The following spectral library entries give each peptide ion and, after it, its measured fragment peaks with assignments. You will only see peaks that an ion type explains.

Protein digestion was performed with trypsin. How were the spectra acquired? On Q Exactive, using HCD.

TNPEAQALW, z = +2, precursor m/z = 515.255
74.06 14 a(1)
84.04 10 imm E-H2O
86.10 100 imm L/I
87.06 4 imm N
101.07 8 imm Q
102.06 5 imm E
159.09 21 imm W
199.07 5 b(2)-NH3
205.10 50 y(1)
216.10 12 b(2)
271.14 4 internal AQA
298.14 13 internal PEA
318.18 4 y(2)
426.20 14 internal PEAQ
442.19 3 b(4)
497.23 12 internal PEAQA
513.23 3 b(5)
610.31 3 internal PEAQAL
624.26 3 b(6)-NH3
641.29 3 b(6)
694.32 3 b(7)-H2O
695.30 4 b(7)-NH3
712.33 8 b(7)
Estimated confidence: 0.99